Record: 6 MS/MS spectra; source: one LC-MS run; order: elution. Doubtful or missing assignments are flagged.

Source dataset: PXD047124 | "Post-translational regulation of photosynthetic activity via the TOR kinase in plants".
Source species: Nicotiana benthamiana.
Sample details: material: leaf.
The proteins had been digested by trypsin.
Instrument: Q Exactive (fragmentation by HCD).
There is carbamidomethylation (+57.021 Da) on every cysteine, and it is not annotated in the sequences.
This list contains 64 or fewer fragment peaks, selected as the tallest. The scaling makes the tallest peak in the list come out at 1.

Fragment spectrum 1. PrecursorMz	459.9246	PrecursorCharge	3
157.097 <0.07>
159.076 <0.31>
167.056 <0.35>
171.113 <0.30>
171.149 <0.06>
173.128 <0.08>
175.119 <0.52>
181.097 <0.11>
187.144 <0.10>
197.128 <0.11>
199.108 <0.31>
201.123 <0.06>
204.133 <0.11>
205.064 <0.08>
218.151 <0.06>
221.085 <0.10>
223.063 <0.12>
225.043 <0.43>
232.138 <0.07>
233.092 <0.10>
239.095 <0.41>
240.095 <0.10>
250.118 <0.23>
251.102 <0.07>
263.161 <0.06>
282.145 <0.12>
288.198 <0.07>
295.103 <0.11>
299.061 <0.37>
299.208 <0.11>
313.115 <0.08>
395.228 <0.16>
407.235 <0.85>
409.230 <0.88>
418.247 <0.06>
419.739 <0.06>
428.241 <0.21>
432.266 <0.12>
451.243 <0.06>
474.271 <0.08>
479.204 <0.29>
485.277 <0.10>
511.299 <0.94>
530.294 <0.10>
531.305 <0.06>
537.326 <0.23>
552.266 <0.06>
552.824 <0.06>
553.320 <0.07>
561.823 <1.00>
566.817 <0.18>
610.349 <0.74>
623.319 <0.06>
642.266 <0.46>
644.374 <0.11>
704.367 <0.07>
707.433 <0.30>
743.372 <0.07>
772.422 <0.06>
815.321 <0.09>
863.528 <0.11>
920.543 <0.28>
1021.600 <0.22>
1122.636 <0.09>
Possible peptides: no reliable match
Neutral mass: 1376.752 Da

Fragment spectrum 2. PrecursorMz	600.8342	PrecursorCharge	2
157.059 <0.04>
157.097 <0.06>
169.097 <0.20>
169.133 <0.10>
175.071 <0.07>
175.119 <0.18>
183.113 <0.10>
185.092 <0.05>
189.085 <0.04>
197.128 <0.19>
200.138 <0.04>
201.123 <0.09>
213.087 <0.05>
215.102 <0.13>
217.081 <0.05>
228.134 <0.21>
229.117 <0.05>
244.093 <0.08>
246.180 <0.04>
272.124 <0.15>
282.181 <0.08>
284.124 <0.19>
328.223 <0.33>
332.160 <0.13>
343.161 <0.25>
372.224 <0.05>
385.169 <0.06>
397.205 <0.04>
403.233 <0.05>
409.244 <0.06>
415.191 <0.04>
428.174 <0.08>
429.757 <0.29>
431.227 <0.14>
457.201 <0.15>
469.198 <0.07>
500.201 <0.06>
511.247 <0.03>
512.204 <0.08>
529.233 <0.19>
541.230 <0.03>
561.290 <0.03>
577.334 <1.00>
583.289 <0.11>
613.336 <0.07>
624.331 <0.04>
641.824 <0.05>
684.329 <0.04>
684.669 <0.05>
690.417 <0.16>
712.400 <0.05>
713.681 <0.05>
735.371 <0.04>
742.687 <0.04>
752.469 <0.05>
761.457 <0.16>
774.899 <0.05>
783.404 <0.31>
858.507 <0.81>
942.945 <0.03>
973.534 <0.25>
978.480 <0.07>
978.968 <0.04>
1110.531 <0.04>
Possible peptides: unassigned
Neutral mass: 1199.654 Da

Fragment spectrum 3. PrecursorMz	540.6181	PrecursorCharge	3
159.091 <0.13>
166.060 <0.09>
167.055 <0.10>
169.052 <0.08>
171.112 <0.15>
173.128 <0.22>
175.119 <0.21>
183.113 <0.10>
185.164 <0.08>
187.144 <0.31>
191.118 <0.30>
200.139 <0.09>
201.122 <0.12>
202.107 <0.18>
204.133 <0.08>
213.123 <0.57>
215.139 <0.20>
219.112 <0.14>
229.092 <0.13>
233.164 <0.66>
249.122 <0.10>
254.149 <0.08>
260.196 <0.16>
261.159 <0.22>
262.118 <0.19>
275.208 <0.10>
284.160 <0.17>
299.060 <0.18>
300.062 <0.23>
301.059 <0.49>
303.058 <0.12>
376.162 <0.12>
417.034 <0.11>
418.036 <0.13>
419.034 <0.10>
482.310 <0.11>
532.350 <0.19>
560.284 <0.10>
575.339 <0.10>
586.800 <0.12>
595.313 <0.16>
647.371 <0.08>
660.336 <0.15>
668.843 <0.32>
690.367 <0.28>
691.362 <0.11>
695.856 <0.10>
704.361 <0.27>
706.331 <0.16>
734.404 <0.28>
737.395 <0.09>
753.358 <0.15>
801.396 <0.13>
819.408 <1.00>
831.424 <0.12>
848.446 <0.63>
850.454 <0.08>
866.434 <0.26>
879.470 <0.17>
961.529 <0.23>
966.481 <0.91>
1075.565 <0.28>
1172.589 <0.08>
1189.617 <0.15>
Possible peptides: not identified
Neutral mass: 1618.832 Da

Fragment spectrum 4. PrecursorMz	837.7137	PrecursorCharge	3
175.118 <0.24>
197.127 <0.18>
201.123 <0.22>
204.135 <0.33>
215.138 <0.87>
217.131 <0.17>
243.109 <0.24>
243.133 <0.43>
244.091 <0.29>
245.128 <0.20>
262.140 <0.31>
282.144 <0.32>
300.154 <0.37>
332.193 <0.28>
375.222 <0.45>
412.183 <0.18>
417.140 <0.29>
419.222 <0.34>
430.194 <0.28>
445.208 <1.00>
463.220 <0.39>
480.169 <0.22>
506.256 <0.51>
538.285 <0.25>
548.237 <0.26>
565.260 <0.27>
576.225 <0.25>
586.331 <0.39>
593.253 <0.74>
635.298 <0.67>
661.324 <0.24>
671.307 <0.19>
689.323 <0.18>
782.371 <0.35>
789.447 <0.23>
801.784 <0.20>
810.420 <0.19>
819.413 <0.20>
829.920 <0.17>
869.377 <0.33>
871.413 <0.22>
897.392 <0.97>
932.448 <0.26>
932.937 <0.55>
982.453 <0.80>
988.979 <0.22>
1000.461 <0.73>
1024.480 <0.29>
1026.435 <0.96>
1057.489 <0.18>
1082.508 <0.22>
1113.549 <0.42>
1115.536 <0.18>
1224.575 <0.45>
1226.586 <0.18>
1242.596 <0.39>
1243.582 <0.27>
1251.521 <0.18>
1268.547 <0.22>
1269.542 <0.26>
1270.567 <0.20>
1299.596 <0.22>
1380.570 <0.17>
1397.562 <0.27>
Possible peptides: no peptide assigned
Neutral mass: 2510.119 Da

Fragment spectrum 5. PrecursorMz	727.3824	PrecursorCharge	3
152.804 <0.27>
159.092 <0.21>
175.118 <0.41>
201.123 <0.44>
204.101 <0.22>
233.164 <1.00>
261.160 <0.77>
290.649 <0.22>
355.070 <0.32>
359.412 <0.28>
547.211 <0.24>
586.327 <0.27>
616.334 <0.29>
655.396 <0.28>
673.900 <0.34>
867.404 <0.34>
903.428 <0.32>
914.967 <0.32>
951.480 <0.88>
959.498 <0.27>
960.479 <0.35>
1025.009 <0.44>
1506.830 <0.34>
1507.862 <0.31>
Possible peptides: unknown
Neutral mass: 2179.125 Da

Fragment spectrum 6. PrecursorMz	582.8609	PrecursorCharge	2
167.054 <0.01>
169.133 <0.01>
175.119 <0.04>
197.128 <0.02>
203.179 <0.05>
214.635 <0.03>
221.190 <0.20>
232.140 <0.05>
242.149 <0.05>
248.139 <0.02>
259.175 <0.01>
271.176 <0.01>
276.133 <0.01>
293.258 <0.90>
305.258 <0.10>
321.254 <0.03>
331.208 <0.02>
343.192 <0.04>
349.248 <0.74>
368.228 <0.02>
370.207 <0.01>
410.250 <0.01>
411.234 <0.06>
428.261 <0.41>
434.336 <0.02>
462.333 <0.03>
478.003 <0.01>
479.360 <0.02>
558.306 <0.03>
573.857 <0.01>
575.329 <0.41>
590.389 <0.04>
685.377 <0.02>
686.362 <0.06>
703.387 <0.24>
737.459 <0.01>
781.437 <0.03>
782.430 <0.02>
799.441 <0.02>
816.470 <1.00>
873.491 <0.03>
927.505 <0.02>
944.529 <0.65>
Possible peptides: not identified
Neutral mass: 1163.707 Da